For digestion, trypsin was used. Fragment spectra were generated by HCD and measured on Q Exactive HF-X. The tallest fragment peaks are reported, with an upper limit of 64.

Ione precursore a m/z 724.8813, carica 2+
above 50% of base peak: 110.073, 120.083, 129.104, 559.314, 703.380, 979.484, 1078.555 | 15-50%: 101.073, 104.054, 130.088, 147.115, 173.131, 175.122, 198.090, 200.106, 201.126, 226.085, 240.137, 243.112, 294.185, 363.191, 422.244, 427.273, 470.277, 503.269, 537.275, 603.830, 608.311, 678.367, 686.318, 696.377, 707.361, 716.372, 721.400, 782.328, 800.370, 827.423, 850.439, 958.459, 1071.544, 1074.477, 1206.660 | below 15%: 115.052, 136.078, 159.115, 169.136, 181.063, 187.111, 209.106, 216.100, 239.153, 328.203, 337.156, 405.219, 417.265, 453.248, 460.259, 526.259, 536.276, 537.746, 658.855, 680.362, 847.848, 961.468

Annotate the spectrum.
147.115 y1, 294.185 y2, 422.244 y3, 537.275 y4, 608.311 y5, 721.400 y6, 850.439 y7, 979.484 y8, 1078.555 y9, 1206.660 y10, 603.830 y10(2+), 115.052 b1, 243.112 b2, 470.277 b4, 129.104 y1-H2O, 130.088 y1-NH3, 405.219 y3-NH3, 703.380 y6-H2O, 961.468 y8-H2O, 658.855 y11-H2O(2+), 226.085 b2-NH3, 453.248 b4-NH3, 716.372 precursor-NH3(2+), 101.073 imm(Q), 120.083 imm(F)

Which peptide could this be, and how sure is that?
(carb)-AQKVEEIADQFK - 0.85

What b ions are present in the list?
b1, b2 and b4.

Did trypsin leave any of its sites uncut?
The number of missed sites is 1: after K3.

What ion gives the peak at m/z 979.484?
Assignment for m/z 979.484: y8, i.e. the last 8 residues (EEIADQFK), charge 1+.